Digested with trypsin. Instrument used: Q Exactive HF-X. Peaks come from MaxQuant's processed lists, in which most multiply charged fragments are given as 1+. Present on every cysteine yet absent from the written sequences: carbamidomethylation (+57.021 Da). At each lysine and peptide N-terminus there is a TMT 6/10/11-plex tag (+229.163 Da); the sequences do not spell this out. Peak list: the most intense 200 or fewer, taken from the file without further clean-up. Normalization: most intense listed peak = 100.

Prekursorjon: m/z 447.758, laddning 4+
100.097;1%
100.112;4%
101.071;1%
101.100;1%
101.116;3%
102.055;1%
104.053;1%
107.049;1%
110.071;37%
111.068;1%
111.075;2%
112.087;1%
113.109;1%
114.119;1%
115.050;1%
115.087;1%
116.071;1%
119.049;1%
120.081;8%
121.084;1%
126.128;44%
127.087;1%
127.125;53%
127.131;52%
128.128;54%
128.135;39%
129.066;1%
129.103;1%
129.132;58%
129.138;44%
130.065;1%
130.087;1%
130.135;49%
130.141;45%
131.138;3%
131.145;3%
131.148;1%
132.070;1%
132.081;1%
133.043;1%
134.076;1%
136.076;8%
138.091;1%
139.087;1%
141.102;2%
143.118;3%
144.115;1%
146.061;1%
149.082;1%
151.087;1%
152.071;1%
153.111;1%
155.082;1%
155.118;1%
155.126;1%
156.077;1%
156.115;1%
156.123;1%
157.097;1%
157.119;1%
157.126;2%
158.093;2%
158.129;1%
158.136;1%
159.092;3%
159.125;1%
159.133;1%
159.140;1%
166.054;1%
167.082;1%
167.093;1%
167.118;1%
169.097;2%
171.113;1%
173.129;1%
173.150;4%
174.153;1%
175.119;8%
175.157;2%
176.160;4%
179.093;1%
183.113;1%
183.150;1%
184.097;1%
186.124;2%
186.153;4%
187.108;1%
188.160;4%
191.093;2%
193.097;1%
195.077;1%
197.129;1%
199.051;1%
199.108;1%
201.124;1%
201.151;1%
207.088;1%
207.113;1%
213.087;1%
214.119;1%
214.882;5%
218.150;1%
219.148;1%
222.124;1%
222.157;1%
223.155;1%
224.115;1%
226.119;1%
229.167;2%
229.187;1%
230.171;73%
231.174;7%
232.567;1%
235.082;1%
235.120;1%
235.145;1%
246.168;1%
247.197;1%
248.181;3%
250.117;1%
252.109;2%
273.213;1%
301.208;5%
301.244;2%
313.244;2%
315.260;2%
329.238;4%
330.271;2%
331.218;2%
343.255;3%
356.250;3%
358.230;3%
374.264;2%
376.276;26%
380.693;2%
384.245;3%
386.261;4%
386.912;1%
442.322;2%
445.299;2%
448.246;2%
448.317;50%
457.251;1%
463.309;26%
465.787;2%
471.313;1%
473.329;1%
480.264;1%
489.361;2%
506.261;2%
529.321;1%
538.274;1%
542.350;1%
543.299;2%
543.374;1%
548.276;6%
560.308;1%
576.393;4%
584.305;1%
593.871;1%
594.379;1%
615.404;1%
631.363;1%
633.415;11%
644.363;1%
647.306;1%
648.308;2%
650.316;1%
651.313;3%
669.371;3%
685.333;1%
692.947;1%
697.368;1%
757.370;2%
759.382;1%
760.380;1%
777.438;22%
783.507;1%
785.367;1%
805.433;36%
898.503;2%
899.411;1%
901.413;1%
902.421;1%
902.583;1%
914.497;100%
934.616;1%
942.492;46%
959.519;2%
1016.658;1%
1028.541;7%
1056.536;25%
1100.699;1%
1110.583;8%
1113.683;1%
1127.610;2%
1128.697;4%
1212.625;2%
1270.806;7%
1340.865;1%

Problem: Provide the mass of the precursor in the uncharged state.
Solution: The neutral mass is 1787.003 Da, from (m/z − 1.00728) × 4.

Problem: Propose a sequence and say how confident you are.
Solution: QPVVCTGGSPSIK
Match confidence: fairly high, 95%
Runners-up: none

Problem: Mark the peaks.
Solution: 101.071 is Q immonium; 126.128 is reporter ion; 127.125 is reporter ion; 127.131 is reporter ion; 128.128 is reporter ion; 128.135 is reporter ion; 129.132 is reporter ion; 129.138 is reporter ion; 130.135 is reporter ion; 130.141 is reporter ion; 131.138 is reporter ion; 131.145 is reporter ion; 131.148 is reporter ion; 133.043 is C(cam) immonium; 230.171 is tag ion; 231.174 is tag ion M+1; 358.230 is b1+; 376.276 is y1+; 489.361 is y2+; 576.393 is y3+; 914.497 is b6+; 1028.541 is b8+; 1212.625 is b10+

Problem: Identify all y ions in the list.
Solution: y1, y2 and y3.